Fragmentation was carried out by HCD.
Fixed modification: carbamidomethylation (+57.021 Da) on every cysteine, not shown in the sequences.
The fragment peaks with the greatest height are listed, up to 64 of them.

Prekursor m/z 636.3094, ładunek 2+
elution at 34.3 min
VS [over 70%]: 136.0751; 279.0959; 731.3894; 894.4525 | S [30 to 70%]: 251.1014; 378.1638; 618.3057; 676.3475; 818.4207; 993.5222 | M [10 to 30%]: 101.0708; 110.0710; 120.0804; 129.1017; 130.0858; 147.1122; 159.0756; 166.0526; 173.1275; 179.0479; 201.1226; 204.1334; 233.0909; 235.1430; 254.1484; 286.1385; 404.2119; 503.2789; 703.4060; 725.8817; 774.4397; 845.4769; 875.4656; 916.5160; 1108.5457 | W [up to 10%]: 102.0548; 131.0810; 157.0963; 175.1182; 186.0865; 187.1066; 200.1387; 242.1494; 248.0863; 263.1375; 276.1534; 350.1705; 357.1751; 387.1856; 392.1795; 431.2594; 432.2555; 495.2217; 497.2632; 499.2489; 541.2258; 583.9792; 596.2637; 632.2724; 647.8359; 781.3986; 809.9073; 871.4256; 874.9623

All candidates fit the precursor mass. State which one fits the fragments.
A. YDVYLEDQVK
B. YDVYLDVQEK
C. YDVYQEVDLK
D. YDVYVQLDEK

Selected: B, YDVYLDVQEK. Matched b and y fragment ions: 10 for A, 13 for B, 9 for C and 10 for D.

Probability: 0.99
Peak assignments:
Imm-Q 101.07
Imm-E 102.05
y1-H2O 129.10
y1-NH3 130.09
Imm-Y 136.08
y1 147.11
internal-VY-CO 235.14
a2 251.10
internal-VY 263.14
y2 276.15
b2 279.10
a3 350.17
b3 378.16
y3-NH3 387.19
internal-YLD 392.18
y3 404.21
y8++ 497.26
y4 503.28
b4 541.23
y5 618.31
y6 731.39
y7 894.45
y8 993.52
y9 1108.55
Likely also present: GVEAAAASAISVAR, 2+, precursor 636.85. Ions: b2 157.10, y1 175.12, b3 286.14, b4 357.18, y4 432.26, b6 499.25, y7 703.41, y8 774.44, y9 845.48, y10 916.52